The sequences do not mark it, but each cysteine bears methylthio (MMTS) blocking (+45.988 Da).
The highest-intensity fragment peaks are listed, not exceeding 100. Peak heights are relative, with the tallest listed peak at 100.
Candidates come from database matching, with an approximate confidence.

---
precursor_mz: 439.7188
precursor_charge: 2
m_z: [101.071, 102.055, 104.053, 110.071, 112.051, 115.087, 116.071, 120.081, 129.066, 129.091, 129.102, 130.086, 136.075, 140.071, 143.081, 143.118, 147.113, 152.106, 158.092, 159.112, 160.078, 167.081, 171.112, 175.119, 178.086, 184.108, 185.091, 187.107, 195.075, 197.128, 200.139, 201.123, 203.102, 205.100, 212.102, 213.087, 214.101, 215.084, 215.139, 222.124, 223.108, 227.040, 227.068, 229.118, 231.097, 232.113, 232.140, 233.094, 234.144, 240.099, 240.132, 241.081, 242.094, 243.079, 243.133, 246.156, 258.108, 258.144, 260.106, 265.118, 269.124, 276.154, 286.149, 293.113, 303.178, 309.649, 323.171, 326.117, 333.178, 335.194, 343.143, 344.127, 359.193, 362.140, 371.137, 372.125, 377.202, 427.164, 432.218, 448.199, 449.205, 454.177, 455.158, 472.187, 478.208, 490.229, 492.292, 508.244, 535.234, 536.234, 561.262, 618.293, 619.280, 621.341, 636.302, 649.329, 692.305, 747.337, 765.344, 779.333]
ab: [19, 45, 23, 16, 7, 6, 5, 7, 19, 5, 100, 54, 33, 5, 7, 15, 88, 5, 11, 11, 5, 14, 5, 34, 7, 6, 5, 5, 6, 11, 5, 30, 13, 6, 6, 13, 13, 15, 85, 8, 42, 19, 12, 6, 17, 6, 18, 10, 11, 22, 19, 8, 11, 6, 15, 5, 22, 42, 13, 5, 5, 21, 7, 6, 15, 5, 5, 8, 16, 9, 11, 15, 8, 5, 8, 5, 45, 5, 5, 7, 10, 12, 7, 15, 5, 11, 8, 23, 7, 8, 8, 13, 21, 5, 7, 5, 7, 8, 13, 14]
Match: LEQMTEK
Est. probability: 99%
Next best: n/a
Mods: none
Elemental formula: C36H63N9O14S
Calculated monoisotopic mass: 877.4215 Da
Mass error: +1.7 ppm
Explained intensity: 45%
Bonds covered: 6 of 6
Protein match: RNA polymerase-associated protein RTF1 homolog (RTF1, Q92541)
Location: 196-202
Precursor neutral mass: 877.423 Da
Fragment assignments: 147.113 y1, 276.154 y2, 377.202 y3, 508.244 y4, 636.302 y5, 765.344 y6, 243.133 b2, 129.102 y1-H2O, 130.086 y1-NH3, 258.144 y2-H2O, 359.193 y3-H2O, 490.229 y4-H2O, 618.293 y5-H2O, 619.280 y5-NH3, 309.649 y5-H2O^2, 747.337 y6-H2O, 215.139 a2, 344.127 MTE-H2O internal, 362.140 MTE internal, 101.071 immonium Q, 102.055 immonium E, 104.053 immonium M

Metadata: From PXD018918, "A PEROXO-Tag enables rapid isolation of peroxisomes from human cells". Biological source: Homo sapiens. Sample details: strain: HEK293T; material: whole-cell lysate; extract: none (whole-cell digest); pool: Control-PEROXO and HA-PEROXO cells combined, high pH fractionated. Protease for the digest: trypsin. The spectra were recorded on Q Exactive HF-X.